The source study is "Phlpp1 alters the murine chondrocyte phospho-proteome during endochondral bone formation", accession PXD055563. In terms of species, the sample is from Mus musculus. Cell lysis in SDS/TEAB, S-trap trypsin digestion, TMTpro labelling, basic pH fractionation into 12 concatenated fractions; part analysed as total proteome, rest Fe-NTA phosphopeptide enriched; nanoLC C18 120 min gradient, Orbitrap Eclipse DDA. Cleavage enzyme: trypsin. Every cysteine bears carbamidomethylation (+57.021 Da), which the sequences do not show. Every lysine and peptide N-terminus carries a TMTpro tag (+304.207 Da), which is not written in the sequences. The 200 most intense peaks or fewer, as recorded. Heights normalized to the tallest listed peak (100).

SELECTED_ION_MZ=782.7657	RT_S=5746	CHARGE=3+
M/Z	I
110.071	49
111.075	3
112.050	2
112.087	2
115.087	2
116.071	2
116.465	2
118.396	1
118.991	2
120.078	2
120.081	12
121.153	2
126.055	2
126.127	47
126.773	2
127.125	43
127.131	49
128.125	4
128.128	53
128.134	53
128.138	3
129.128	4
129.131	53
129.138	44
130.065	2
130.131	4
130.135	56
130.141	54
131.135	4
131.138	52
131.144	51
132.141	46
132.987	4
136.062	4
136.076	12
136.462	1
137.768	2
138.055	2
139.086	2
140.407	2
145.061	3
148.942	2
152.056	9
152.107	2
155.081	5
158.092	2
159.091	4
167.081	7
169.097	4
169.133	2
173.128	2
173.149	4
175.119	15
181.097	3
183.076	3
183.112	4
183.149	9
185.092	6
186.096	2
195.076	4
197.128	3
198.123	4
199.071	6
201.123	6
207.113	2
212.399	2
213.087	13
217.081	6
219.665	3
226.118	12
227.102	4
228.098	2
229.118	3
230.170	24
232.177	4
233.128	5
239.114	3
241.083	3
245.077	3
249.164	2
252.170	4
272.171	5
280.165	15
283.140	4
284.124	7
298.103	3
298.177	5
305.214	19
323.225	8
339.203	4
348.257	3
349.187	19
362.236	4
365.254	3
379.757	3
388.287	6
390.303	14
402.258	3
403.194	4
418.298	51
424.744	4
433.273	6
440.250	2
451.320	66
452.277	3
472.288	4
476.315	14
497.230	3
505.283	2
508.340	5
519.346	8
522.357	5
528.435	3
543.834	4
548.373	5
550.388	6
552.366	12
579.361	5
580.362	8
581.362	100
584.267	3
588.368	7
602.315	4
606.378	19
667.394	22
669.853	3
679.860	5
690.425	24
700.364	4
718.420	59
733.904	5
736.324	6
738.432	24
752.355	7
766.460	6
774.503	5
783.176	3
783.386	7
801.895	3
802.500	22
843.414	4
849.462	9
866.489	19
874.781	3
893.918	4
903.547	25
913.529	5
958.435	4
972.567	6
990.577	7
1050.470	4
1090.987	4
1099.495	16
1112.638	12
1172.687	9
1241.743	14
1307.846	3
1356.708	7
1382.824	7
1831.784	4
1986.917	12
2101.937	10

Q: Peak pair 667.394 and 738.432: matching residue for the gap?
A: The spacing of 71.038 matches alanine (A), whose residue mass is 71.037.

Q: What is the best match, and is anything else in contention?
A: LTSPVTSIS[Phospho]PIQASEK (confidence 0.99)

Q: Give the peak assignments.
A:
* 126.127 = reporter
* 127.125 = reporter
* 127.131 = reporter
* 128.125 = reporter
* 128.128 = reporter
* 128.134 = reporter
* 128.138 = reporter
* 129.128 = reporter
* 129.131 = reporter
* 129.138 = reporter
* 130.131 = reporter
* 130.135 = reporter
* 130.141 = reporter
* 131.135 = reporter
* 131.138 = reporter
* 131.144 = reporter
* 132.141 = reporter
* 280.165 = int PVT-H2O
* 298.177 = int PVT
* 305.214 = whole tag
* 339.203 = int PIQ
* 390.303 = a1
* 418.298 = b1
* 424.744 = y5-H2O++
* 451.320 = y1
* 519.346 = b2
* 580.362 = y2
* 588.368 = b3-H2O
* 606.378 = b3
* 667.394 = y3
* 669.853 = y9-H2O++
* 738.432 = y4
* 774.503 = a5
* 802.500 = b5
* 849.462 = y5-NH3
* 866.489 = y5
* 903.547 = b6
* 972.567 = b7-H2O
* 990.577 = b7
* 1172.687 = b9-H3PO4
* 1356.708 = y9
* 1382.824 = b11-H3PO4

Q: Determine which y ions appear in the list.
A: y1, y2, y3, y4, y5 and y9.

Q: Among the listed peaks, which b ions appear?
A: b1, b2, b3, b5, b6 and b7.